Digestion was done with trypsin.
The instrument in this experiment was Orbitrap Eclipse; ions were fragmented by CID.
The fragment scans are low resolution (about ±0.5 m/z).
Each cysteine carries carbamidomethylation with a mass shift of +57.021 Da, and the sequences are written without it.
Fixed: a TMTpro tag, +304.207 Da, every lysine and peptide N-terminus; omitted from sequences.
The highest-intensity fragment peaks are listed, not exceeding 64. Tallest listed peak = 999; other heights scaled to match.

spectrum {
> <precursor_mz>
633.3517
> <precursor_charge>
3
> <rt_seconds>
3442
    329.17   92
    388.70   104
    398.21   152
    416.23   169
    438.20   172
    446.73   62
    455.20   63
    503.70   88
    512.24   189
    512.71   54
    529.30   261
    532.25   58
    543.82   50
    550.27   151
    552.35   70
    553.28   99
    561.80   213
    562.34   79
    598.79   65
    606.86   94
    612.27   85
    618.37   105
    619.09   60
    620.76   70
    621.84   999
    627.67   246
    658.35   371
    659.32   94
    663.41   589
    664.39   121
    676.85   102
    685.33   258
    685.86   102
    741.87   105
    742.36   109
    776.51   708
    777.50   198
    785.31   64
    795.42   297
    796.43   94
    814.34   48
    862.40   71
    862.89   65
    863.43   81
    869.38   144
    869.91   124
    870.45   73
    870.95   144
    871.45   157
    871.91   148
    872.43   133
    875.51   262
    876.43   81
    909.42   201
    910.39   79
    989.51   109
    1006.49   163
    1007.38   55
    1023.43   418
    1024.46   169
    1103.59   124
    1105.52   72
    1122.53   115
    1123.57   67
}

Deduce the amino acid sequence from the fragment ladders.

The precursor is at m/z 633.3517, its charge is 3+, and its neutral mass is 1897.033 Da.

The y series goes from the C-terminus, and its starting value is water plus a proton (19.018):
y 329.17: +310.15 = a gap that could be F + Y, or M(+15.99) + Y
y 416.23: +87.06 = S
y 529.30: +113.07 = L/I
y 658.35: +129.05 = E
y 795.42: +137.07 = H
y 909.42: +114.00 = N
y 1023.43: +114.01 = N
y 1122.53: +99.10 = V
The last y ion falls 775.51 short of MH+, which corresponds to a gap of unknown composition

Series: b; read from: N-terminus; start: a proton (1.007):
b 550.27: +549.26 = a gap that could be M + N, after taking off the terminal +304.21
b 663.41: +113.14 = L/I
b 776.51: +113.10 = L/I
b 875.51: +99.00 = V
b 989.51: +114.00 = N
b 1103.59: +114.08 = N

So far the sequence reads <549.26>LLVNNHELS<310.15>, with masses in place of the unread parts. I and L are not distinguished.

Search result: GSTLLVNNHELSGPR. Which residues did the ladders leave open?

Gap 549.26 -> (+304.21)-GST (549.308)
Gap 310.15 -> GPR (310.175)
The peptide's calculated mass is 1897.034 Da.

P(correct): 99%
Fragment ions: 329.17 [y3], 398.21 [y7²⁺ or y4-H2O], 416.23 [y4], 455.20 [y8²⁺], 512.71 [y9²⁺], 529.30 [y5], 532.25 [b3-H2O], 550.27 [b3], 552.35 [b8²⁺], 561.80 [y10²⁺], 618.37 [y11²⁺], 620.76 [b9²⁺], 627.67 [parent-H2O³⁺], 658.35 [y6], 659.32 [y6 iso1], 663.41 [b4], 664.39 [b4 iso1], 685.33 [b10²⁺], 742.36 [b11²⁺], 776.51 [b5], 777.50 [b5 iso1], 785.31 [b12²⁺], 795.42 [y7], 796.43 [y7 iso1], 862.40 [b14²⁺], 875.51 [b6], 876.43 [b6 iso1], 909.42 [y8], 910.39 [y8 iso1], 989.51 [b7], 1006.49 [y9-NH3], 1007.38 [y9-NH3 iso1], 1023.43 [y9], 1024.46 [y9 iso1], 1103.59 [b8], 1105.52 [y10-NH3], 1122.53 [y10], 1123.57 [y10 iso1]